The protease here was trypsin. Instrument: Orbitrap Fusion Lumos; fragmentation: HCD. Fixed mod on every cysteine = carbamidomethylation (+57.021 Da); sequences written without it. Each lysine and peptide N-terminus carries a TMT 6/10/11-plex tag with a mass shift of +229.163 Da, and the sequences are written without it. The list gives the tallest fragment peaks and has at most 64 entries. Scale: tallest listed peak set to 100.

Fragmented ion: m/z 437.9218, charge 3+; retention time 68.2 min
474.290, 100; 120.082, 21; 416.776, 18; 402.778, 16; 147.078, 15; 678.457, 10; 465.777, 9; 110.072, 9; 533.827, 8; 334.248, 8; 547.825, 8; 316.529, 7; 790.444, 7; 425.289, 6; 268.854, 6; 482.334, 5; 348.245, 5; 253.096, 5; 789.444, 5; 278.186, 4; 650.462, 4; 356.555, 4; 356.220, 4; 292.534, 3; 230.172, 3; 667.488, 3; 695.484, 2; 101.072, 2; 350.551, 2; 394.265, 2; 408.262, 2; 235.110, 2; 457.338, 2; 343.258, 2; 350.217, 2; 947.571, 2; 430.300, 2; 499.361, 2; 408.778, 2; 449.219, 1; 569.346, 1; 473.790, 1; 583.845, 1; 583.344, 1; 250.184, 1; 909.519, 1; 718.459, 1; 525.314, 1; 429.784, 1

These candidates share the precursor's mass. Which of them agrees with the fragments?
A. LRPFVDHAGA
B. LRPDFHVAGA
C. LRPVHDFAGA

Option: C; peptide: LRPVHDFAGA.

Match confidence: 99%
Peak assignments:
* 110.072 = immonium H
* 120.082 = immonium F
* 147.078 = y2
* 230.172 = whole tag
* 250.184 = b2 2+
* 253.096 = int(HD)
* 343.258 = b1
* 348.245 = b4 2+
* 408.262 = b5-NH3 2+
* 416.776 = b5 2+
* 449.219 = int(PVHD)
* 465.777 = b6-NH3 2+
* 474.290 = b6 2+
* 482.334 = b2-NH3
* 499.361 = b2
* 547.825 = b7 2+
* 583.344 = b8 2+
* 583.845 = b8 2+ 13C
* 667.488 = a4
* 678.457 = b4-NH3
* 695.484 = b4
* 947.571 = b6